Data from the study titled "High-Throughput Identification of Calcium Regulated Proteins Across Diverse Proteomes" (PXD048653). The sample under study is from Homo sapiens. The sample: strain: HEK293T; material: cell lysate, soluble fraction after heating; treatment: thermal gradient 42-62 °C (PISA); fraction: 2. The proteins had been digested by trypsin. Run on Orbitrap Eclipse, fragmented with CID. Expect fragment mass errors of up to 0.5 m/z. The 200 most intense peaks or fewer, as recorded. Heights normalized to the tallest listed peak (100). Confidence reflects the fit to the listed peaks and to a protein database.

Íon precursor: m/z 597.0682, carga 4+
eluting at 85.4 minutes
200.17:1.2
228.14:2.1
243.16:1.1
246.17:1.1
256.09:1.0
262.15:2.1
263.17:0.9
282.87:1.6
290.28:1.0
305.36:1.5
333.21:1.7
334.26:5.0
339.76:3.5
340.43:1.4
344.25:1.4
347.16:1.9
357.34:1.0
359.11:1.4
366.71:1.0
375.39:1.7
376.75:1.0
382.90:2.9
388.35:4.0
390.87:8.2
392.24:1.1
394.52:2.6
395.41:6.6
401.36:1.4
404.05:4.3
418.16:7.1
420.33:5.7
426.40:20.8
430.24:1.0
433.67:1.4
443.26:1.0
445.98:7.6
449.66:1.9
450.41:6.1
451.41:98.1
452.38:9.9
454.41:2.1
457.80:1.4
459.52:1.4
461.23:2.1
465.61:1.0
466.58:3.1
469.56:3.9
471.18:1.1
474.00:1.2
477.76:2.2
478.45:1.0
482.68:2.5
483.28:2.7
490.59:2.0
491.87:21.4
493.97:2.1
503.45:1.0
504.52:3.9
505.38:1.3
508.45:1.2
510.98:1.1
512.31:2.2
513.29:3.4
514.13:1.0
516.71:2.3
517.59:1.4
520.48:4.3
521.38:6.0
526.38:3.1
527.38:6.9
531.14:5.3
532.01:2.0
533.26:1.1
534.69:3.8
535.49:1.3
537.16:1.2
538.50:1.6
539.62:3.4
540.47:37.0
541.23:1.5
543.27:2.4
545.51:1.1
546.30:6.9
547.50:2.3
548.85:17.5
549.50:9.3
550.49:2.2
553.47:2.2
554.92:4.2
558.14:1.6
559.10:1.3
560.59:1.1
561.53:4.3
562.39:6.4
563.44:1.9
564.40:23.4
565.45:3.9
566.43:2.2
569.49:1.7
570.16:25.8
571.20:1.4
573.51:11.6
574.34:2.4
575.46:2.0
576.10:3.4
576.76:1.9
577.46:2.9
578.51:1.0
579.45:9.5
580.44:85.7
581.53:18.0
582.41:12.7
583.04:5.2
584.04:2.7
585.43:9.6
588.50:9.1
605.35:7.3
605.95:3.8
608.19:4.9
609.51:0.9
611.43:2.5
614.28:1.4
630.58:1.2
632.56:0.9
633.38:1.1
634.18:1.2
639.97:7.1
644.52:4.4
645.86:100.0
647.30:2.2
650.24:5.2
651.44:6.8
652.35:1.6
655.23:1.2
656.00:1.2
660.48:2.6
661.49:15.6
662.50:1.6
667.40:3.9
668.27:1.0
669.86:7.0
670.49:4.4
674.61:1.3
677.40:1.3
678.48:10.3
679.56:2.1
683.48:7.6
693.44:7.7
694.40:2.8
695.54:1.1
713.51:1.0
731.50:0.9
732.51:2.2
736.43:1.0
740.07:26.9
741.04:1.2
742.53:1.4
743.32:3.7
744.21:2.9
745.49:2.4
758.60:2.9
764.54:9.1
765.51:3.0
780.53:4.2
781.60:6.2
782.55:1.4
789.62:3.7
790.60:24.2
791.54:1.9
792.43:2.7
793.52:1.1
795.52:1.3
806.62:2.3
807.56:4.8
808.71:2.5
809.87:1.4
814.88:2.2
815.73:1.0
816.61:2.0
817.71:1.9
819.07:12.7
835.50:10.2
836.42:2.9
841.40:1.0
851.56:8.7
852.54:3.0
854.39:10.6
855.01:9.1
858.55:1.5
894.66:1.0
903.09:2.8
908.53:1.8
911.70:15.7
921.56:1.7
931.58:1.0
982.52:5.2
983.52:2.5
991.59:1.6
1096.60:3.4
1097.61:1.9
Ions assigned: 451.41 y(1) +K(+304.21), 564.40 y(2) +I, 678.48 y(3) +N, 806.62 y(5) +GA, 420.33 b(1) +(+304.21)-D, 670.49 b(3) +IH, 740.07 b(10)²⁺, 790.60 b(11)²⁺ +T, 819.07 b(12)²⁺ +G, 854.39 b(13)²⁺ +A, 911.70 b(14)²⁺ +N, 661.49 y(3)-NH3, 645.86 b(8)-H2O²⁺, 452.38 y(1) iso1, 565.45 y(2) iso1, 662.50 y(3)-NH3 iso1, 679.56 y(3) iso1
Hits:
* (+304.21)-DIHFM(+15.99)PC(+57.02)SGLTGANIK(+304.21)	50%
* (+304.21)-DIHFM(+15.99)PC(+57.02)SGLTGANLK(+304.21)	50%
Precursor neutral mass: 2384.244 Da